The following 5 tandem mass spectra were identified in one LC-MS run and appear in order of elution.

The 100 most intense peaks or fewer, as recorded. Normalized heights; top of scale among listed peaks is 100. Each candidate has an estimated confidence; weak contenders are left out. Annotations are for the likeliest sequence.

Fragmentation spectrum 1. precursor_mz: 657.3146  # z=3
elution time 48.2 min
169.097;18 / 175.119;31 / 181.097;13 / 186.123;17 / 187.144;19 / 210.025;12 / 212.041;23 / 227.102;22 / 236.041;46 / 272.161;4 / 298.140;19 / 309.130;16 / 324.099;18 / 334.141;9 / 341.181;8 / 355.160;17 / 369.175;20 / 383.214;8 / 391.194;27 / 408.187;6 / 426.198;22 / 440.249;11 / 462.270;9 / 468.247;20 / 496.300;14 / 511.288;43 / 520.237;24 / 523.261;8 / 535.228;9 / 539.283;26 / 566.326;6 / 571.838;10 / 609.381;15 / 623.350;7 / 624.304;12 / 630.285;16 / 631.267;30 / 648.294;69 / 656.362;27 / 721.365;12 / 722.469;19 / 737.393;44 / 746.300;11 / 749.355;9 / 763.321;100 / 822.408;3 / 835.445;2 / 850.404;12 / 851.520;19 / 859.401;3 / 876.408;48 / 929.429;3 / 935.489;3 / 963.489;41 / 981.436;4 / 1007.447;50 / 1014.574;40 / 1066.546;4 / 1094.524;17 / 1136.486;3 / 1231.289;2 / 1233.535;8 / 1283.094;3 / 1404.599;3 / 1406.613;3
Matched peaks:
175.119  y1
391.194  y3
520.237  y4
648.294  y5
763.321  y6
876.408  y7
1007.447  y8
1136.486  y9
1233.535  y10
1404.599  y12
566.326  b5
623.350  b6
737.393  b7
963.489  b9
1094.524  b10
630.285  y5-H2O
631.267  y5-NH3
746.300  y6-NH3
187.144  a2
935.489  a9
227.102  int PE
309.130  int HGN
Call: ITTIHGNPEMIDQESER, probability 0.99
PTMs: none
Calculated monoisotopic mass: 1968.9211 Da
Precursor mass error: +0.4 ppm
Stretches of unproven order: I1-H5, S15-E16

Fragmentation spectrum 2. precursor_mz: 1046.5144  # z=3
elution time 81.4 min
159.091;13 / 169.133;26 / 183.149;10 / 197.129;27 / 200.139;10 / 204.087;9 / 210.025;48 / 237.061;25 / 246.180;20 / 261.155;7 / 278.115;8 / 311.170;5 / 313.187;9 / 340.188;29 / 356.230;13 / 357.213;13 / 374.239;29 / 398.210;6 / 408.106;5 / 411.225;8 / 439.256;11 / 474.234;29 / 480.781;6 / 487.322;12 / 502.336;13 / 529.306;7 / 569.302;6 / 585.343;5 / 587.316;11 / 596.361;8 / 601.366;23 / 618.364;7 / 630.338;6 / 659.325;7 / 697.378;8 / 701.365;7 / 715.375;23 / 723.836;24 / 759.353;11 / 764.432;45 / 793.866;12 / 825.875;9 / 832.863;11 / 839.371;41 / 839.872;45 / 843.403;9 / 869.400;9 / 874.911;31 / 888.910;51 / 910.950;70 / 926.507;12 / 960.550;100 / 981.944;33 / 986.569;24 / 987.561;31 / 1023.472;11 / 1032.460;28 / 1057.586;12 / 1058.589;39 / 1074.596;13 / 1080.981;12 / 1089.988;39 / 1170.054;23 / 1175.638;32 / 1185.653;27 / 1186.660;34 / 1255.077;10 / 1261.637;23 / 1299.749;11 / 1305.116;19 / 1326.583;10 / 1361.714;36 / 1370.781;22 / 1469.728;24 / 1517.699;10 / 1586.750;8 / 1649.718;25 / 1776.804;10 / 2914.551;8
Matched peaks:
246.180  y2
374.239  y3
487.322  y4
601.366  y5
764.432  y6
960.550  y8
480.781  y8^2
1074.596  y9
1175.638  y10
1361.714  y11
910.950  y15^2
1305.116  y22^2
200.139  b2
630.338  b6
659.325  b12^2
723.836  b13^2
1517.699  b14
759.353  b14^2
839.371  b15^2
1776.804  b16
888.910  b16^2
981.944  b17^2
1032.460  b18^2
356.230  y3-H2O
357.213  y3-NH3
311.170  b3-H2O
1023.472  b18-H2O^2
1080.981  b19-NH3^2
169.133  int PV-CO
197.129  int PV
278.115  int YN
474.234  int NPVY
587.316  int PVYNI
715.375  int PVYNIQ
159.091  Imm-W
839.872  b15^2 iso1
Call: KAESLTASDREEEAC(cam)VWTNPVYNIQVK, probability 0.99
PTMs: carbamidomethylation on C15
Calculated monoisotopic mass: 3136.5135 Da
Precursor mass error: +2.5 ppm
Stretches of unproven order: K1-A2, E3-L5, A7-E12, P20-V21, V26-K27

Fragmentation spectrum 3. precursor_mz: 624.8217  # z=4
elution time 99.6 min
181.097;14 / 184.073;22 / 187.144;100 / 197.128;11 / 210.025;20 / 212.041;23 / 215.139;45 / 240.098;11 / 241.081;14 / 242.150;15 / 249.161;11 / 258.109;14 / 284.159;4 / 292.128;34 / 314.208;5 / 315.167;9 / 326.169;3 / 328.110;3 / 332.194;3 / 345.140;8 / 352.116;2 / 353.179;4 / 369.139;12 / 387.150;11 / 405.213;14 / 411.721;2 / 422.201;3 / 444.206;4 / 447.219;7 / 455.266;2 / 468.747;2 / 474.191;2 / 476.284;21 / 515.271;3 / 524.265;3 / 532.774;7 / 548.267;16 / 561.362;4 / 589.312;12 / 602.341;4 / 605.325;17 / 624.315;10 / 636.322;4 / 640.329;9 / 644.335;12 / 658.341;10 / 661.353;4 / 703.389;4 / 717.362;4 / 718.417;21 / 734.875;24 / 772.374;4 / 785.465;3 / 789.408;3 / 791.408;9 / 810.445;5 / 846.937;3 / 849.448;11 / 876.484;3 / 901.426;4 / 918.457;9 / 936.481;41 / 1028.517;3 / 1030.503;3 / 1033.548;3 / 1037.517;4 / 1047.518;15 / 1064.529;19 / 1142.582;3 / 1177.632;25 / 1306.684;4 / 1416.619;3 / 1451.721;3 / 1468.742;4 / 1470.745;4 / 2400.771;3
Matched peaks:
476.284  y4
605.325  y5
718.417  y6
849.448  y7
936.481  y8
468.747  y8^2
1064.529  y9
532.774  y9^2
1177.632  y10
589.312  y10^2
1468.742  y12
734.875  y12^2
791.408  y13^2
215.139  b2
314.208  b3
658.341  b6
1028.517  b9
918.457  y8-H2O
1047.518  y9-NH3
524.265  y9-NH3^2
644.335  y11-H2O^2
1451.721  y12-NH3
846.937  y14-NH3^2
197.128  b2-H2O
640.329  b6-H2O
187.144  a2
240.098  int QE-H2O
242.150  int QI
258.109  int QE
292.128  int YQ
315.167  int VSQ
345.140  int SQE
369.139  int QEE-H2O
387.150  int QEE
405.213  int QIY
444.206  int VSQE
Call: TIVSQEEQIYQLQSMLESNKK, probability 0.99
PTMs: none
Calculated monoisotopic mass: 2495.2578 Da
Precursor mass error: -0.0 ppm
Stretches of unproven order: T1-I2, S4-E6, E7-Q8, Y10-Q11, S18-K21

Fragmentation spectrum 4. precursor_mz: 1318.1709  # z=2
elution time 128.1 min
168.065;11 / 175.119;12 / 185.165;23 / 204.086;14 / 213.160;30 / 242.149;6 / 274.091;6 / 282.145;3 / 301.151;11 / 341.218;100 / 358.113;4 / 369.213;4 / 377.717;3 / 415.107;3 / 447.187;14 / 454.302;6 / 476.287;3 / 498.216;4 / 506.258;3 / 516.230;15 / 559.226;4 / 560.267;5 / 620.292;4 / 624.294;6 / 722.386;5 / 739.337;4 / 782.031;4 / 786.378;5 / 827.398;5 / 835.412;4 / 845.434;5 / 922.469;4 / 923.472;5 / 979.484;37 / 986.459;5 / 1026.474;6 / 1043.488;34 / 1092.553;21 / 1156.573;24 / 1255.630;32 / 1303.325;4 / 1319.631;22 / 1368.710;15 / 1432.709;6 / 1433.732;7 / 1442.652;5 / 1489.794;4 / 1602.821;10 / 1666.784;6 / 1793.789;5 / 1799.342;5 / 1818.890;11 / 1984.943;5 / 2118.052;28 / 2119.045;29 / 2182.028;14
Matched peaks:
175.119  y1
476.287  y4
786.378  y6
986.459  y8
1043.488  y9
1156.573  y10
1432.709  y12
1666.784  y14
2182.028  y19
213.160  b2
341.218  b3
454.302  b4
722.386  y6-CH4SO
979.484  y9-CH4SO
1026.474  y9-NH3
1255.630  y11-CH4SO
1368.710  y12-CH4SO
1602.821  y14-CH4SO
1818.890  y16-CH4SO
185.165  a2
242.149  int QL
516.230  int PTTTD
Call: LVQLPTTTDSFLYLGAEYM(ox)STIR, probability 0.99
PTMs: oxidation on M19
Calculated monoisotopic mass: 2634.3251 Da
Precursor mass error: +0.8 ppm
Stretches of unproven order: L1-V2, P5-D9, S10-F11, L12-Y13, A16-E17, Y18-M19, S20-I22

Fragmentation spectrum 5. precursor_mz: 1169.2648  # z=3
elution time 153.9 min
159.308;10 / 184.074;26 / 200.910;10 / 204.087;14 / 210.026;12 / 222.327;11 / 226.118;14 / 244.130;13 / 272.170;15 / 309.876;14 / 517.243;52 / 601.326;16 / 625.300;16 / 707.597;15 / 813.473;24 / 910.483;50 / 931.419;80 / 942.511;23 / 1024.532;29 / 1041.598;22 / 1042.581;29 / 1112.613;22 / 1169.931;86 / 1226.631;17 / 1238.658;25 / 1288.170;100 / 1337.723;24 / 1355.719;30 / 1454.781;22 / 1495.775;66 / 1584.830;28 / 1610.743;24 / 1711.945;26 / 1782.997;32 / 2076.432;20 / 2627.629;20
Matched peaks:
272.170  y2
601.326  y5
813.473  y7
942.511  y8
1041.598  y9
1112.613  y10
1355.719  y12
1454.781  y13
1711.945  y15
1288.170  y23^2
244.130  b2
517.243  b4
931.419  b8
1610.743  b14
1337.723  y12-H2O
226.118  b2-H2O
Call: KDLC(cam)PDTTPPIEDQIAKEVENAVEVISEIPR, probability 0.90
PTMs: carbamidomethylation on C4
Calculated monoisotopic mass: 3504.7658 Da
Precursor mass error: +1.9 ppm
Stretches of unproven order: K1-D2, L3-C4, P5-T8, P9-Q14, I15-A16, K17-E18, E20-N21, V25-I26, S27-I29, P30-R31

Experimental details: Sample: Salmo salar. Experimental condition: material: blood plasma. Protease used: trypsin. MS/MS acquired on Q Exactive.